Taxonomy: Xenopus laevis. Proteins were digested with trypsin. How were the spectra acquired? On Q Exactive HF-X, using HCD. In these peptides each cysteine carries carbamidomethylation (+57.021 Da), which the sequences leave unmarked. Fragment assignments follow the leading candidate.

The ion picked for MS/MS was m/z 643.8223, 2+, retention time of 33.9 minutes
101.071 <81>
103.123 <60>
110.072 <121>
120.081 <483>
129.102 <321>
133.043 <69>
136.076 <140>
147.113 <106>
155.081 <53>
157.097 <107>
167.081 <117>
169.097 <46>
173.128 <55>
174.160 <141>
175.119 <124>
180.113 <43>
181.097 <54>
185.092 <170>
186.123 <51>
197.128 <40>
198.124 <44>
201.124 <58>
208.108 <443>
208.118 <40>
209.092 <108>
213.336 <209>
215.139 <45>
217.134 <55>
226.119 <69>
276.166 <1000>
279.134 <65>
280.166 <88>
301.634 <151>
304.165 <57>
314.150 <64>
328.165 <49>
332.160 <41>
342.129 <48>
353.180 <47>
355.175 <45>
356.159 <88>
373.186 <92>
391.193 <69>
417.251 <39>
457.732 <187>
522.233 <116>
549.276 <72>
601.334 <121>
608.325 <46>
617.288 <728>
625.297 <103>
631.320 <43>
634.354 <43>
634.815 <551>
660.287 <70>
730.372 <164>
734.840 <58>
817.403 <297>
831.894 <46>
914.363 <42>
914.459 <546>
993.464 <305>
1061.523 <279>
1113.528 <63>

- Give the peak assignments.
  175.119 is y1 +R, 276.166 is y2 +T, 391.193 is y3 +D, 617.288 is y5 +PE, 730.372 is y6 +L, 817.403 is y7 +S, 914.459 is y8 +P, 457.732 is y8^2, 1061.523 is y9 +F, 226.119 is b2 +QP, 373.186 is b3 +F, 208.108 is b2-H2O, 209.092 is b2-NH3, 355.175 is b3-H2O, 356.159 is b3-NH3, 993.464 is b9-H2O, 101.071 is a1, 198.124 is a2, 634.815 is p-H2O^2, 157.097 is internal PS-CO, 167.081 is internal PS-H2O, 173.128 is internal SL-CO, 185.092 is internal PS, 201.124 is internal SL, 314.150 is internal FPS-H2O, 332.160 is internal FPS, 342.129 is internal PED, 120.081 is imm F

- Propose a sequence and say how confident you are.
  QPFPSLPEDTR (confidence 99%)

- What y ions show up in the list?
  y1, y2, y3, y5, y6, y7, y8 and y9.